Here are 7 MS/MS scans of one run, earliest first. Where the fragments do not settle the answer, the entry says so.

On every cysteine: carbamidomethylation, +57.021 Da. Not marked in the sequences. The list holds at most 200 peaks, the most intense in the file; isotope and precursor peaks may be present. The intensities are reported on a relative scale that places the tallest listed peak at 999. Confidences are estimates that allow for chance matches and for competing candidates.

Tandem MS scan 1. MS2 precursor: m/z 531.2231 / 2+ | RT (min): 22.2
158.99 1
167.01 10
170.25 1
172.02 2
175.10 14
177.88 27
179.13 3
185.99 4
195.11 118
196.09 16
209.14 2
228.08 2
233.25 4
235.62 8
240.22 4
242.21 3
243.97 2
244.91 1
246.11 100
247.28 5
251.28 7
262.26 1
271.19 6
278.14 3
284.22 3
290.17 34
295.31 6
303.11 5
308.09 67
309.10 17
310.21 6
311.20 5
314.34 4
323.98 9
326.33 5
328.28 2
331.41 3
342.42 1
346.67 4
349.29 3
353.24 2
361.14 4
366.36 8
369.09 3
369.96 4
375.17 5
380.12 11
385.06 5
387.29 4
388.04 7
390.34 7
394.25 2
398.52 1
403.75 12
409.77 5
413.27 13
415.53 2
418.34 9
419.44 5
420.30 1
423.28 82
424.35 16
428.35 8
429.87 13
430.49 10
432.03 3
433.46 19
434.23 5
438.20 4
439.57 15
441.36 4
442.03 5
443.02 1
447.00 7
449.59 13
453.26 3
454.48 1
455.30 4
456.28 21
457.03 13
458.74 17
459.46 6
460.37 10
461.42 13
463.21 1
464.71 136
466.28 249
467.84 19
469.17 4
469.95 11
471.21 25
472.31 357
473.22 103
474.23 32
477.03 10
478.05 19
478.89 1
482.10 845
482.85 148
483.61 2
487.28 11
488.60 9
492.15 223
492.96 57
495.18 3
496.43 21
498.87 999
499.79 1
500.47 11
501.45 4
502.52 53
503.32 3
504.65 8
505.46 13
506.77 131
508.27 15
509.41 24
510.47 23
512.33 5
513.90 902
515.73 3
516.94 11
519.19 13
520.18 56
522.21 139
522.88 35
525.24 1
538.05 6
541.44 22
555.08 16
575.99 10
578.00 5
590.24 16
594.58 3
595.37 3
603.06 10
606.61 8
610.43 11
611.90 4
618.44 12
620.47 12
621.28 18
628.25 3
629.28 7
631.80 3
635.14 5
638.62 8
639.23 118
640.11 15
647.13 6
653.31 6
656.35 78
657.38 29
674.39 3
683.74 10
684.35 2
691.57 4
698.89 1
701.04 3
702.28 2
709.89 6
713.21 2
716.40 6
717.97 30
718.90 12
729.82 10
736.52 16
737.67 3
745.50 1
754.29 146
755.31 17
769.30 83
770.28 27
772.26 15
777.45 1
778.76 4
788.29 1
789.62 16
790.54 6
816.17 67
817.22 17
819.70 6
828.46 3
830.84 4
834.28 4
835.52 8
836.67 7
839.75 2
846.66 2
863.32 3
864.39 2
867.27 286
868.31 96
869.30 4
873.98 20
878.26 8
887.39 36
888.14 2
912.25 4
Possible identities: {"GHLDS[Phospho]PEAR": 0.99}
Chemical formula: C40H65N14O18P | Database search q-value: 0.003 | Stretches of unproven order: G1-H2, P6-E7
Peak annotations: y2 = 246.11 | y4 = 472.31 | y5 = 639.23 | y6 = 754.29 | y7 = 867.27 | b2 = 195.11 | b3 = 308.09 | b4 = 423.28 | b7 = 816.17 | b8 = 887.39 | y5-H3PO4 = 541.44 | y6-H3PO4 = 656.35 | y7-H3PO4 = 769.30 | b3-H2O = 290.17 | b5-H3PO4 = 492.15 | parent-H3PO4(2+) = 482.10 | parent-H2O(2+) = 522.21 | b4 13C = 424.35 | y4 13C = 473.22 | b5-H3PO4 13C = 492.96 | y5 13C = 640.11 | y6-H3PO4 13C = 657.38 | y6 13C = 755.31 | y7-H3PO4 13C = 770.28 | b7 13C = 817.22 | y7 13C = 868.31

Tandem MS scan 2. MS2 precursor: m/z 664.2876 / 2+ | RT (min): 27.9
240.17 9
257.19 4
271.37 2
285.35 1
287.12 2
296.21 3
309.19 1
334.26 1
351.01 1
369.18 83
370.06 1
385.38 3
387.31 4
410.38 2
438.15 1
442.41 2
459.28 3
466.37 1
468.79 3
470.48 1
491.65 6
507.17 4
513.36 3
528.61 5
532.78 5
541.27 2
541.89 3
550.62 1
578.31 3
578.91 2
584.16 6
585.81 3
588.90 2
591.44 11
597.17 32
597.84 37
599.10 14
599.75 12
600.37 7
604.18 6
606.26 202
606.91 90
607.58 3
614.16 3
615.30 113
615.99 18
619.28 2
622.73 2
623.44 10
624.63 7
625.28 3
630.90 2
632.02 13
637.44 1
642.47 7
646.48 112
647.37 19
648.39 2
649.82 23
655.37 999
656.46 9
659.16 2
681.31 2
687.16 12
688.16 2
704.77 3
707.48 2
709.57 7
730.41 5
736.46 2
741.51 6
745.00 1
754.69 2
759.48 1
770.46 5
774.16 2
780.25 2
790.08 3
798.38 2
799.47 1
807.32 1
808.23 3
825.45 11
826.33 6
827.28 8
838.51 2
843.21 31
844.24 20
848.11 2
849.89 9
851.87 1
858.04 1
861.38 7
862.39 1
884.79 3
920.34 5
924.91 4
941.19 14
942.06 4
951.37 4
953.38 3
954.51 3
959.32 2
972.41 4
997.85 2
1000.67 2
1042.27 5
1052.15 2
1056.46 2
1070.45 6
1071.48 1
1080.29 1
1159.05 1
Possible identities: {"EKENGFSS[Phospho]PPR": 0.75, "EKENGFS[Phospho]SPPR": 0.15}
Peak annotations for the leading candidate: y5-NH3 = 606.26 | y8-H3PO4 = 843.21 | y3 or b3-H2O = 369.18 | parent-H3PO4(2+) = 615.30 | parent-H2O(2+) = 655.37 | y8-H3PO4 13C = 844.24

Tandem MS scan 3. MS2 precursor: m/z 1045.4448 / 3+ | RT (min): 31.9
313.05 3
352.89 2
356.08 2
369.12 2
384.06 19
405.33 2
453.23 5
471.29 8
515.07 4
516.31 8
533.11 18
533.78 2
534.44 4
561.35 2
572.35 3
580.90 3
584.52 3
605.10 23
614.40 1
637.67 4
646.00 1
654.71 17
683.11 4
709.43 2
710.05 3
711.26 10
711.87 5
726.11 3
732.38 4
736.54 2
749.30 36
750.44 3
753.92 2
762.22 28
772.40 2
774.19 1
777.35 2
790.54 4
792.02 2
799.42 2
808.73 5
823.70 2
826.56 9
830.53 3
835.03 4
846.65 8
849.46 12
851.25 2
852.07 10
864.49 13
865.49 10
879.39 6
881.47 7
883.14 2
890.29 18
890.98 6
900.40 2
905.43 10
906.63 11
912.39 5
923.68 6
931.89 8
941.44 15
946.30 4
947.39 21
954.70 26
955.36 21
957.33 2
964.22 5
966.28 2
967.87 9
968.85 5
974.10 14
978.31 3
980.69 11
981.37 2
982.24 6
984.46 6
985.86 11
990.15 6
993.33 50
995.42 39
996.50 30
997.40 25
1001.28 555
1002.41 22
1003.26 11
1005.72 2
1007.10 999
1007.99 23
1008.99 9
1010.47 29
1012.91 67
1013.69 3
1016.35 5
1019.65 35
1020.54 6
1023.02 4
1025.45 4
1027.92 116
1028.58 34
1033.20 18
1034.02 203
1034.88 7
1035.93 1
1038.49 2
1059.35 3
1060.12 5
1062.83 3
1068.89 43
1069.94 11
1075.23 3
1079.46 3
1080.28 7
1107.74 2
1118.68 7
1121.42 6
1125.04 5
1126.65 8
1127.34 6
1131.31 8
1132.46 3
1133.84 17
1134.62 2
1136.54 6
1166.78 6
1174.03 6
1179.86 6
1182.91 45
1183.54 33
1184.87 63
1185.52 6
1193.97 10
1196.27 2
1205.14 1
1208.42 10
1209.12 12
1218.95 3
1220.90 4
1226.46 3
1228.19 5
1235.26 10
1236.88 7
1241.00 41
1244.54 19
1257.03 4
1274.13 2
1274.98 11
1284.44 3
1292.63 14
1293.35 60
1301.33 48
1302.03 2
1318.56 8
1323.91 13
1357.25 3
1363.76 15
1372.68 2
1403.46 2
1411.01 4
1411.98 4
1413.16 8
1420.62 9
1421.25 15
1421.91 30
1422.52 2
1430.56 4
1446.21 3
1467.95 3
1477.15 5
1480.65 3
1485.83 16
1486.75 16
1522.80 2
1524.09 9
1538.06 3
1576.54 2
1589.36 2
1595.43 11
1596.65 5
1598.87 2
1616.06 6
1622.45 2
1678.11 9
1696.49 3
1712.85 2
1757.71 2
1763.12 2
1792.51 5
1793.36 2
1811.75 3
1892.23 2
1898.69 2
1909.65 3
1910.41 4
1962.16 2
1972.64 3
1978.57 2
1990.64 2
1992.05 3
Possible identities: {"QSNASS[Phospho]DVEVEEKETNVSKEDTDQEEK": 0.80, "QSNAS[Phospho]SDVEVEEKETNVSKEDTDQEEK": 0.15, "QS[Phospho]NASSDVEVEEKETNVSKEDTDQEEK": 0.05}
Peak annotations for the leading candidate: y6 = 749.30 | y8 = 993.33 | y13(2+) = 762.22 | y17(2+) = 1019.65 | y18(2+) = 1068.89 | y20(2+) = 1182.91 | y21(2+) = 1241.00 | b18(2+) = 1007.10 | b23(2+) = 1301.33 | y17-H2O(2+) = 1010.47 | parent-H3PO4(3+) = 1012.91 | y6 13C = 750.44

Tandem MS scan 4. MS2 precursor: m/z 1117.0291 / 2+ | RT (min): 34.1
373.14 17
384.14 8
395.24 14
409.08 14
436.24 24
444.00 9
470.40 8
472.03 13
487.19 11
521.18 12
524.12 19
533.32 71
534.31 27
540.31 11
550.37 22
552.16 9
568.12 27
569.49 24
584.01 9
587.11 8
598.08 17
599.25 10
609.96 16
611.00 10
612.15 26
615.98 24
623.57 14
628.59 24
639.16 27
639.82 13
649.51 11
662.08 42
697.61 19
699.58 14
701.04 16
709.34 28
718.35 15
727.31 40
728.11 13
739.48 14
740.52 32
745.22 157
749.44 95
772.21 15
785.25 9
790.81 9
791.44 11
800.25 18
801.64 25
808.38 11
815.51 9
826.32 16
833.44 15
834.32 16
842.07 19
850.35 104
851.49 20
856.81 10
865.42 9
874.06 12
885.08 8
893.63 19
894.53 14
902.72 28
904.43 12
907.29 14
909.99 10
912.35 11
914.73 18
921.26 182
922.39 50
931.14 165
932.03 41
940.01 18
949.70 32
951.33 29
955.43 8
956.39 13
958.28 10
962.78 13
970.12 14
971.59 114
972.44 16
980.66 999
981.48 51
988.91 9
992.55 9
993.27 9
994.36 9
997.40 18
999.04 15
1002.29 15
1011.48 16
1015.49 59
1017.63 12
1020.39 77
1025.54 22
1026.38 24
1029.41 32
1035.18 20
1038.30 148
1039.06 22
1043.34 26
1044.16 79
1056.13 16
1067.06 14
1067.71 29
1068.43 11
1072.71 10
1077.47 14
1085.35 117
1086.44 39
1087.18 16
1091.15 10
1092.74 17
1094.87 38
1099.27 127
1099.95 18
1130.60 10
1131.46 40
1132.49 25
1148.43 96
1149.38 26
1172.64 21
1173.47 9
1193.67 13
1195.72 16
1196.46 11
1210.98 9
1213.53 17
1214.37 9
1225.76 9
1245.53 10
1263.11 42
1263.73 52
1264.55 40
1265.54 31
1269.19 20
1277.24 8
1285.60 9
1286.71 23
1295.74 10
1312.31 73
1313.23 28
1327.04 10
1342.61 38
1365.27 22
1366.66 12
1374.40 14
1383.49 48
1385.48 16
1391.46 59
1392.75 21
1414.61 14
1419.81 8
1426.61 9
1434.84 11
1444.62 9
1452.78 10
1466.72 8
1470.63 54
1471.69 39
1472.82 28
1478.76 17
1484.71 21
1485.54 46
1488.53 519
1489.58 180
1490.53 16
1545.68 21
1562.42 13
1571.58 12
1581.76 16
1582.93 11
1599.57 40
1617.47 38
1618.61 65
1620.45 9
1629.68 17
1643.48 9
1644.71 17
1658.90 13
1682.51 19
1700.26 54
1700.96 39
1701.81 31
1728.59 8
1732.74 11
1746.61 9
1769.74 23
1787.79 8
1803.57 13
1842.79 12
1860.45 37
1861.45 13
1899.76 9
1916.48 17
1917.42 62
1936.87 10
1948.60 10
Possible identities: {"SADVGGEEPKDQVATSESELGK": 0.99}
Chemical formula: C91H149N25O40 | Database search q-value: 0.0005 | Stretches of unproven order: S1-A2, G5-E7, K10-D11, S18-K22
Peak annotations: y5 = 533.32 | y6 = 662.08 | y7 = 749.44 | y8 = 850.35 | y9 = 921.26 | y10 = 1020.39 | y11 = 1148.43 | y13 = 1391.46 | y14 = 1488.53 | y18(2+) = 931.14 | y19(2+) = 980.66 | y20(2+) = 1038.30 | b7 = 615.98 | b8 = 745.22 | b11 = 1085.35 | b13 = 1312.31 | b14 = 1383.49 | b15 = 1484.71 | y11-NH3 = 1131.46 | y14-H2O = 1470.63 | y15-H2O = 1599.57 | y19-H2O(2+) = 971.59 | b8-H2O = 727.31 | b18-H2O = 1769.74 | y5 13C = 534.31 | y8 13C = 851.49 | y9 13C = 922.39 | b11 13C = 1086.44 | y11-NH3 13C = 1132.49 | y11 13C = 1149.38 | b13 13C = 1313.23 | y14 13C = 1489.58

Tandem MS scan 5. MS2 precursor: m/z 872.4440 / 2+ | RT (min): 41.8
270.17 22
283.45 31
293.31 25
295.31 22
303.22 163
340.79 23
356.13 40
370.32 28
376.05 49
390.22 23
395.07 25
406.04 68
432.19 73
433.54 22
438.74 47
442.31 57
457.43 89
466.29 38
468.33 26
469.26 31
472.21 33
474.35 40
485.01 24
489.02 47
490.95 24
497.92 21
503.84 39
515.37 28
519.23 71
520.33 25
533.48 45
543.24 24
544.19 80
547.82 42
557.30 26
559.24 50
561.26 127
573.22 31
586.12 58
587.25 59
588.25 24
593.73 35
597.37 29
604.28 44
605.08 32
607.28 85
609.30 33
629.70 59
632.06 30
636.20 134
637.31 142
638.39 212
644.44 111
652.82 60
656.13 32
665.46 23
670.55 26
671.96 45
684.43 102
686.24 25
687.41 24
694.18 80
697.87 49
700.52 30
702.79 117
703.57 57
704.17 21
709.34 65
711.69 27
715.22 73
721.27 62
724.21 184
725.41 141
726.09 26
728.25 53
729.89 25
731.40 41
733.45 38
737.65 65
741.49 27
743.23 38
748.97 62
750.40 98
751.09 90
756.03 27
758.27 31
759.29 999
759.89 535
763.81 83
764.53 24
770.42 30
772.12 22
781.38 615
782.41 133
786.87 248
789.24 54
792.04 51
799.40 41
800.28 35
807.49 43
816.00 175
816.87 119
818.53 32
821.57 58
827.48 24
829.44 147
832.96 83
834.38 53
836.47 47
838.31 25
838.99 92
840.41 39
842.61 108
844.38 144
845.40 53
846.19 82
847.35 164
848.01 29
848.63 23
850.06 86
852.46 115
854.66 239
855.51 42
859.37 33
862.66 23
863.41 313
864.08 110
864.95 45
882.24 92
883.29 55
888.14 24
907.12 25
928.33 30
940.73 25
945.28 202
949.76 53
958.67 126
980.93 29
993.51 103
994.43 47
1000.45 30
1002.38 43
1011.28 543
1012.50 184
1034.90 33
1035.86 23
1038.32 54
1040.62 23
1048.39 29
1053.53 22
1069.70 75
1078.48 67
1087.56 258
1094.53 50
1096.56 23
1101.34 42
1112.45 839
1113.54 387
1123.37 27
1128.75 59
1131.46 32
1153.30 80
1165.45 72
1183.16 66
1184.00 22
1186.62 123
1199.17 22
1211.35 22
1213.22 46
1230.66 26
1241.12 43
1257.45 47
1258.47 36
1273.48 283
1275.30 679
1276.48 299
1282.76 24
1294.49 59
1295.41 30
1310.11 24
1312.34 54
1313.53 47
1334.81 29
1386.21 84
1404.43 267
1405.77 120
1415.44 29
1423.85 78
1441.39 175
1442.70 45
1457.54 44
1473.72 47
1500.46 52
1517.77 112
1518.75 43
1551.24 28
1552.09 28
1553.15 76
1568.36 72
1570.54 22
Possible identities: {"LLLEYTETGYEEKR": 0.99}
Chemical formula: C78H122N18O27 | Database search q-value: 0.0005 | Stretches of unproven order: K13-R14
Peak annotations: y2 = 303.22 | y3 = 432.19 | y4 = 561.26 | y5 = 724.21 | y6 = 781.38 | y7 = 882.24 | y8 = 1011.28 | y9 = 1112.45 | y10 = 1275.30 | y10(2+) = 638.39 | y11 = 1404.43 | y11(2+) = 702.79 | y12 = 1517.77 | y12(2+) = 759.29 | y13(2+) = 816.00 | b4 = 469.26 | b12 = 1441.39 | y10-H2O = 1257.45 | b6-H2O = 715.22 | b7-H2O = 844.38 | b8-H2O = 945.28 | b9-H2O = 1002.38 | b10-H2O = 1165.45 | b11-H2O = 1294.49 | parent-H2O(2+) = 863.41 | y6 13C = 782.41 | b7-H2O 13C = 845.40 | y7 13C = 883.29 | y9 13C = 1113.54 | y10 13C = 1276.48 | b11-H2O 13C = 1295.41 | y12 13C = 1518.75

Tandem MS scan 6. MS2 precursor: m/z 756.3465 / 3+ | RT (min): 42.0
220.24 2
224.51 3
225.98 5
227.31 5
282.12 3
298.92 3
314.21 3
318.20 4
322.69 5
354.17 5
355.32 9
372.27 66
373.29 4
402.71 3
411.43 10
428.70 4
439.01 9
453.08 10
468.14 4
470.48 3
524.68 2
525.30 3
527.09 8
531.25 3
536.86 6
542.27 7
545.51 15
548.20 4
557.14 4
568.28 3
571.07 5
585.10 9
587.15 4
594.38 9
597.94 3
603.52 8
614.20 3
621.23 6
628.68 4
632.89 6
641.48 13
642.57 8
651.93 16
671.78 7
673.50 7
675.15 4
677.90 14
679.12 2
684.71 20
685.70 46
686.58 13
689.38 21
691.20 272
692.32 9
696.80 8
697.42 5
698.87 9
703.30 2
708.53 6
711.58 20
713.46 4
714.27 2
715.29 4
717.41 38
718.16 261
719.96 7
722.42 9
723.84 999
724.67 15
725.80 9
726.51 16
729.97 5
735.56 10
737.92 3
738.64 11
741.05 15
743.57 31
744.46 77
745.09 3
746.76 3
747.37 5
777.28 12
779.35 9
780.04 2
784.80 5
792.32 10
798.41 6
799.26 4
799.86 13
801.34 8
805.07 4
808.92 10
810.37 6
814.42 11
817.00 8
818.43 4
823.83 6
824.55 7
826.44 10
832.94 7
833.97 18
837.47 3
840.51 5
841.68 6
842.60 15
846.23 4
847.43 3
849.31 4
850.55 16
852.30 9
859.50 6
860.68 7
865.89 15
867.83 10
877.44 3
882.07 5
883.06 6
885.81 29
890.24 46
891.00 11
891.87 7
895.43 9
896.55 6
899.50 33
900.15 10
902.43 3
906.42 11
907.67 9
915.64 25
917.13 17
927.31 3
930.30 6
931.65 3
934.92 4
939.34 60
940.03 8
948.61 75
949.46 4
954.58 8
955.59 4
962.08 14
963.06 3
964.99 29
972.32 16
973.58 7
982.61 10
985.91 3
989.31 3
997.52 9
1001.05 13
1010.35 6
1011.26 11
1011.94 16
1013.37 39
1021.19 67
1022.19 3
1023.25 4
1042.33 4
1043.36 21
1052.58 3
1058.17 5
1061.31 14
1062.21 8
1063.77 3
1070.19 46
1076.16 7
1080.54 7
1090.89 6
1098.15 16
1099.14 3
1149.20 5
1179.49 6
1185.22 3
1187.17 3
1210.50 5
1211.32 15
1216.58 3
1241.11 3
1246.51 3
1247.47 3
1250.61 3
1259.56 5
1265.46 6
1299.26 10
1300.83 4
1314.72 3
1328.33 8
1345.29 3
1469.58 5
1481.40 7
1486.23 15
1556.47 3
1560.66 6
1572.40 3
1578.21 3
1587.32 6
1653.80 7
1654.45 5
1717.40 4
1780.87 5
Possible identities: {"KIVETINS[Phospho]DS[Phospho]DSEFGIPKK": 0.65, "KIVETINS[Phospho]DSDS[Phospho]EFGIPKK": 0.30, "KIVETINSDS[Phospho]DS[Phospho]EFGIPKK": 0.05}
Peak annotations for the leading candidate: y3 = 372.27 | y6 = 689.38 | y17(2+) = 1013.37 | y18(2+) = 1070.19 | y13-H3PO4(2+) = 743.57 | y15-H2O(2+) = 890.24 | y18-H3PO4(2+) = 1021.19 | b16-H2O(2+) = 939.34 | parent-H3PO4(3+) = 723.84 | y3 13C = 373.29

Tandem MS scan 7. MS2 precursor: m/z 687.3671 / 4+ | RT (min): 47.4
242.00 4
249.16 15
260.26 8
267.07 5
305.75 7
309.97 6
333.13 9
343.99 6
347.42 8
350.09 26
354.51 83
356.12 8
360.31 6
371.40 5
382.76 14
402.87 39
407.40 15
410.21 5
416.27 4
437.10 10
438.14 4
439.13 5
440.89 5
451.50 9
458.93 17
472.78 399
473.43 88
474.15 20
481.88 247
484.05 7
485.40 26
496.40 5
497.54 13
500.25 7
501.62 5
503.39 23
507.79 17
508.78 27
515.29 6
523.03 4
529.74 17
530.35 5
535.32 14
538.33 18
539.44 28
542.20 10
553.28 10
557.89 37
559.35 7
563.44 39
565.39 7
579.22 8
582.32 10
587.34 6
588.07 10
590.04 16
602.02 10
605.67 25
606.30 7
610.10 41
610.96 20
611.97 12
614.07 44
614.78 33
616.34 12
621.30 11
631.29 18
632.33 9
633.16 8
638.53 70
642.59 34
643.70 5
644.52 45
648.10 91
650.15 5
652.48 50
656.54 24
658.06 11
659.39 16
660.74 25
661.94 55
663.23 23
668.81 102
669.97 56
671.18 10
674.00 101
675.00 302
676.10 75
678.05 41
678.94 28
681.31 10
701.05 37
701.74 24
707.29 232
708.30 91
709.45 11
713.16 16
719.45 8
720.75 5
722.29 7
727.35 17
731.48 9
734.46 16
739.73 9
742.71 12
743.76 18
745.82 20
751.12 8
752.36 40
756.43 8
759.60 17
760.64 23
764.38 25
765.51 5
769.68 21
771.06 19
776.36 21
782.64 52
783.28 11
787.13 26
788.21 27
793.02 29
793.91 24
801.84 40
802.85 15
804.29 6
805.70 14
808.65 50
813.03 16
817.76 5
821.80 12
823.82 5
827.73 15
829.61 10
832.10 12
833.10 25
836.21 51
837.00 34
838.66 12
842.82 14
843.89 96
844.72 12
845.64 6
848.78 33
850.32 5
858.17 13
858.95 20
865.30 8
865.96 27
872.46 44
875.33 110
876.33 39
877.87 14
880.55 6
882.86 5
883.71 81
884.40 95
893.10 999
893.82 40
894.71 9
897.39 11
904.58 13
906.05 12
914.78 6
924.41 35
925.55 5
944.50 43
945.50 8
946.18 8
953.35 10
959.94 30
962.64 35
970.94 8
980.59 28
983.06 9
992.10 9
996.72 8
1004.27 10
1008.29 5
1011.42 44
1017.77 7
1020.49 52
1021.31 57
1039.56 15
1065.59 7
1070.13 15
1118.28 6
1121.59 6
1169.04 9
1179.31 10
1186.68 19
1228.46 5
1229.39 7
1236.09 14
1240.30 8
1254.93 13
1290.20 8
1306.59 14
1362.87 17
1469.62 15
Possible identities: {"SKS[Phospho]PPKVPIVIQDDSLPTGPPPQIR": 0.70, "S[Phospho]KSPPKVPIVIQDDSLPTGPPPQIR": 0.25}
Peak annotations for the leading candidate: y6 = 707.29 | y6(2+) = 354.51 | y7 = 764.38 | y9 = 962.64 | y9(2+) = 481.88 | b12(2+) = 678.05 | b14(2+) = 793.02 | b16(2+) = 893.10 | y9-H2O = 944.50 | b12-H2O(2+) = 668.81 | b16-H3PO4(2+) = 843.89 | b19-H3PO4(3+) = 648.10 | b19-H2O(3+) = 675.00 | b8-NH3 or b16-H2O(2+) = 884.40 | y6 13C = 708.30 | y7 13C = 765.51 | y9-H2O 13C = 945.50

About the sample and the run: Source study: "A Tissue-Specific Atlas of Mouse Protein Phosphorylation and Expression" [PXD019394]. The sample under study is from Mus musculus. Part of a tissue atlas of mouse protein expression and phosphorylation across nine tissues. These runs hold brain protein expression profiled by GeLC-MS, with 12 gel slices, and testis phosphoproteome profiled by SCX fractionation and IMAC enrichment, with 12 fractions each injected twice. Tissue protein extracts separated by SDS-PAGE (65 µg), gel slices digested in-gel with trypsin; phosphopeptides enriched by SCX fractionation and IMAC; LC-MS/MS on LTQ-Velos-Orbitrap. Experimental condition: run type: fraction series; material: testis; extract: phosphopeptides, SCX-IMAC enrichment; fraction: 11. Digestion protease: trypsin. Fragmentation was done with CID. The fragment scans are low resolution (about ±0.5 m/z).